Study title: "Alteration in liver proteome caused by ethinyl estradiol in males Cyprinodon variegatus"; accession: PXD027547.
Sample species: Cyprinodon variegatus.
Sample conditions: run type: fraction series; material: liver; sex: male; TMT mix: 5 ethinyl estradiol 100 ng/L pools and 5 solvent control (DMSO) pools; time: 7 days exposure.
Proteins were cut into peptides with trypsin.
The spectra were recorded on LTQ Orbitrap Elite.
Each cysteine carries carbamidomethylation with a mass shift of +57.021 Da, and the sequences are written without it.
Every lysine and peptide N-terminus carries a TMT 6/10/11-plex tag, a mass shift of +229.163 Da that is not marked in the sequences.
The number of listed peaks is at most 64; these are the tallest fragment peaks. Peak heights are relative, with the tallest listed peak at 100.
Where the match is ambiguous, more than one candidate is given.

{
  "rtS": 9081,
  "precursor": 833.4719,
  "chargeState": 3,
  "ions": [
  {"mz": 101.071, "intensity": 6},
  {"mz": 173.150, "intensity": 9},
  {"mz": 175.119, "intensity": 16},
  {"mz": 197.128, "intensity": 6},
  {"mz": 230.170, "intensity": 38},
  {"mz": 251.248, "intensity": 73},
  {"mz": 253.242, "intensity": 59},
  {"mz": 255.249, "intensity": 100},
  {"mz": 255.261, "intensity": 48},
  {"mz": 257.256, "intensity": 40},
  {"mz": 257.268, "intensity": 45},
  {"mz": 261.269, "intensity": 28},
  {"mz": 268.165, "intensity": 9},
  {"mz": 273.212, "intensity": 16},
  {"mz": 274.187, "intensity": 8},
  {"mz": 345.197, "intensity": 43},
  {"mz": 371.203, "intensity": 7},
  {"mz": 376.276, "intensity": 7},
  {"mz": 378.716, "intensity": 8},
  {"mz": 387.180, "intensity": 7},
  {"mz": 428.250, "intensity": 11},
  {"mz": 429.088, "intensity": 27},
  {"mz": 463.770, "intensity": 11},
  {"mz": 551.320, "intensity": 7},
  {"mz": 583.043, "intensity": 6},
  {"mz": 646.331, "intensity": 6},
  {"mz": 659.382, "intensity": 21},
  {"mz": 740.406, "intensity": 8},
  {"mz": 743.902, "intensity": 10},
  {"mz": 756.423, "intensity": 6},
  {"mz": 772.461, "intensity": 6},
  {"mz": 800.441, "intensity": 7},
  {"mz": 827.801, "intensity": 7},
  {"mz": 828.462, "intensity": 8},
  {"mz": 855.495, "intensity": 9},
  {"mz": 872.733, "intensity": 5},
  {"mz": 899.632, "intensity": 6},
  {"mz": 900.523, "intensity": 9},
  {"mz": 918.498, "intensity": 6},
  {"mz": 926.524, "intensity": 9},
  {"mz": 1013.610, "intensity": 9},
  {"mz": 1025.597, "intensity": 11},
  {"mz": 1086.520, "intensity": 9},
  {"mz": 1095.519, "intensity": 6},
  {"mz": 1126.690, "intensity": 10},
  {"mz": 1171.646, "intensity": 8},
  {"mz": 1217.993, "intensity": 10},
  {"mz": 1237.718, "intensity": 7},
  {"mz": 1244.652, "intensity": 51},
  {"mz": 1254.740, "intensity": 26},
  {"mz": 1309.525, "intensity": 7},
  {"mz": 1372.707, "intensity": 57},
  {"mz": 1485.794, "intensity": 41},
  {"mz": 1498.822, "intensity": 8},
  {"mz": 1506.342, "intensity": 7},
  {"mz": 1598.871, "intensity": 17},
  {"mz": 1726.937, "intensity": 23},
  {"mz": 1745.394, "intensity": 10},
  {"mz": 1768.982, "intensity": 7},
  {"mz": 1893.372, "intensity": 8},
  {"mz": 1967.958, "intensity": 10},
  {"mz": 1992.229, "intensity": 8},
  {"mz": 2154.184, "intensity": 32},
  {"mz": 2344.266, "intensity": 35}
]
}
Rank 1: DPSNKEDQLIQLAISNVR (99%)
Formula: C102[13C]8H186N28[15N]2O35
Monoisotopic mass: 2497.3906 Da
Explained intensity: 38%
Cleavages seen: 10 of 17
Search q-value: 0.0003
Protein match: Microsomal triglyceride transfer protein (A0A3Q2CVG4)
Protein positions: 74-91
Species: Cyprinodon variegatus
Precursor neutral mass: 2497.394 Da
Stretches of unproven order: P2-K5, E6-D7, A13-N16
Labelled peaks: 101.071 [immonium Q] | 175.119 [y(1)] | 230.170 [tag ion] | 274.187 [y(2)] | 345.197 [b(1)] | 371.203 [y(3)-NH3] | 659.382 [y(6)] | 772.461 [y(7)] | 827.801 [precursor-NH3+++] | 900.523 [y(8)] | 1013.610 [y(9)] | 1126.690 [y(10)] | 1237.718 [y(11)-NH3] | 1244.652 [b(7)] | 1254.740 [y(11)] | 1372.707 [b(8)] | 1485.794 [b(9)] | 1498.822 [y(13)] | 1598.871 [b(10)] | 1726.937 [b(11)] | 2154.184 [y(17)]